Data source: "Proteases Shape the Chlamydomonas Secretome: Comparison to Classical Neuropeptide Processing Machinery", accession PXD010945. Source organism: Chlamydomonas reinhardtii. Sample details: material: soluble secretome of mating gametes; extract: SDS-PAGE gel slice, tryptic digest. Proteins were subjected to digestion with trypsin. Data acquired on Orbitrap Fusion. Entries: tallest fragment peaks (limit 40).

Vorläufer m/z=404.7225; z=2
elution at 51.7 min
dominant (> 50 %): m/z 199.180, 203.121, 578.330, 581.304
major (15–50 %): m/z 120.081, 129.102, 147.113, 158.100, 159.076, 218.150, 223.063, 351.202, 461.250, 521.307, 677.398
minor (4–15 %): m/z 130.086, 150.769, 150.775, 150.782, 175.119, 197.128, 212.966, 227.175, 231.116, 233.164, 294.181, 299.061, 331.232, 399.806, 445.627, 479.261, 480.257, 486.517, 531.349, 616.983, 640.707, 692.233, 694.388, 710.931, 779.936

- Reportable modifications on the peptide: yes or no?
  None to report.

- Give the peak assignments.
  147.11 -> y1+, 294.18 -> y2+, 351.20 -> y3+, 479.26 -> y4+, 578.33 -> y5+, 677.40 -> y6+, 231.12 -> b2+, 129.10 -> y1-H2O+, 130.09 -> y1-NH3+, 461.25 -> y4-H2O+, 203.12 -> a2+, 120.08 -> imm F

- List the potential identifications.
  MVVQGFK
Assignment confidence: 99%